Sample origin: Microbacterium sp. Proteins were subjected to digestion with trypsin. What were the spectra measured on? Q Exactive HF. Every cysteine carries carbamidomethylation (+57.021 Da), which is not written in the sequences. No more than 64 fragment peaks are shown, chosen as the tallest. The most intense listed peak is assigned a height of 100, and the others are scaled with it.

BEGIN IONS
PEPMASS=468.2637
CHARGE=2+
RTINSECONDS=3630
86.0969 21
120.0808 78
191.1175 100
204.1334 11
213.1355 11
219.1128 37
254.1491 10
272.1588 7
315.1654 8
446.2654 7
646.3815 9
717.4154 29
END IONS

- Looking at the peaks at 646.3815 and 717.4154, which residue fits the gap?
  The difference is 71.0339, which corresponds to alanine (A), residue mass 71.0371.

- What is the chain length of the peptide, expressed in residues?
  Residues: 9.

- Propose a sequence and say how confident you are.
  AFASIIEGK - 99%

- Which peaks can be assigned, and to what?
  204.13: y2
446.27: y4
646.38: y6
717.42: y7
219.11: b2
315.17: y3-H2O
191.12: a2
254.15: ASI-H2O internal
272.16: ASI internal
86.10: immonium L/I
120.08: immonium F

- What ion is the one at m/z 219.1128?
  The peak at m/z 219.1128 is assigned to b2, which represents the first 2 residues (AF), charge 1+.